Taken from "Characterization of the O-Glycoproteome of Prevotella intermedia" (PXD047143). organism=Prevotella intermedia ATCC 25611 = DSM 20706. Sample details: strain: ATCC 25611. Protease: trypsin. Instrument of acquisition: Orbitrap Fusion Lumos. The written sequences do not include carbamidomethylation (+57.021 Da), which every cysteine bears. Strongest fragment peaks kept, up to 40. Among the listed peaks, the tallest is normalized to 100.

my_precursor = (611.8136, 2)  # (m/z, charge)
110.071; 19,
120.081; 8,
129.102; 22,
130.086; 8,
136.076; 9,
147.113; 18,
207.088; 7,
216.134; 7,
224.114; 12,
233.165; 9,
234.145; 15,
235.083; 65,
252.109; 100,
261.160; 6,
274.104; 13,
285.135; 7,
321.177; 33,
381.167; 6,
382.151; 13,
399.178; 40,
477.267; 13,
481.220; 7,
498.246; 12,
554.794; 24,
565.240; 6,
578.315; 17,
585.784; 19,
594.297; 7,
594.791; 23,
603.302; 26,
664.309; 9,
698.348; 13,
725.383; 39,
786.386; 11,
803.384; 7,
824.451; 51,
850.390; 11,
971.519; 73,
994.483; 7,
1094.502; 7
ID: NHFVFTGVSSK
Confidence in the match: 0.99
Close rivals: none
PTMs: none | Molecular formula: C56H83N15O16 | Calculated monoisotopic mass: 1221.6142 Da | Precursor error: -1.3 ppm | Explained intensity: 80% | Backbone bonds with an ion: 10 of 10 | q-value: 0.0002 | Precursor neutral mass: 1221.613 Da | Cleavage: one end was not made by the enzyme
Fragment assignments: 252.109 b2, 971.519 y9, 235.083 b2-NH3, 824.451 y8, 399.178 b3, 725.383 y7, 321.177 y3, 603.302 precursor-NH3^2, 554.794 y10^2, 129.102 y1-H2O, 110.071 immonium H, 147.113 y1, 578.315 y6, 234.145 y2, 382.151 b3-NH3, 477.267 y5, 224.114 a2, 498.246 b4, 130.086 y1-NH3, 120.081 immonium F, 803.384 b7, 285.135 internal-HF, 481.220 b4-NH3, 216.134 y2-H2O, 381.167 b3-H2O